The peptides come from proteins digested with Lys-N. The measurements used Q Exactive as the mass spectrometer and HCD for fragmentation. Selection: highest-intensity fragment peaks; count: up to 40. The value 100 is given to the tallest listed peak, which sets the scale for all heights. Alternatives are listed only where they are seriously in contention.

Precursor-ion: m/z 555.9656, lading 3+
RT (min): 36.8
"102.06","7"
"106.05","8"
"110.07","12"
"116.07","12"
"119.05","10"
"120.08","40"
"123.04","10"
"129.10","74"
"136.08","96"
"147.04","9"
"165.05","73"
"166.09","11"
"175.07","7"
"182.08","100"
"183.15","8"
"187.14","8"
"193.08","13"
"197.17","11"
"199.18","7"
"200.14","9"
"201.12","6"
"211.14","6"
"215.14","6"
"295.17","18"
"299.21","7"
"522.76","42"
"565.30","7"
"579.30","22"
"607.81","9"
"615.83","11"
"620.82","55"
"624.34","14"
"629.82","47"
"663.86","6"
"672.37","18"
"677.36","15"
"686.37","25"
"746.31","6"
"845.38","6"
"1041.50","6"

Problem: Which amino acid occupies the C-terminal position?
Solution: Y (tyrosine).

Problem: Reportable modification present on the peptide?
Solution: The answer is no.

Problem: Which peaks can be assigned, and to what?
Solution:
- y1, 182.08
- immonium Y, 136.08
- b12-H2O^2, 620.82
- b12^2, 629.82
- b10^2, 522.76
- b13^2, 686.37
- b11^2, 579.30
- y2, 295.17
- b13-H2O^2, 677.36
- b2, 200.14
- int. IT-CO, 187.14
- b3, 299.21
- int. SS, 175.07
- int. IT, 215.14

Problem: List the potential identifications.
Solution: KAVGSSDRQDITLLY (0.99)

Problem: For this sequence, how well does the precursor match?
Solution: The calculated m/z comes out at 555.9651, for an error of +1.0 ppm.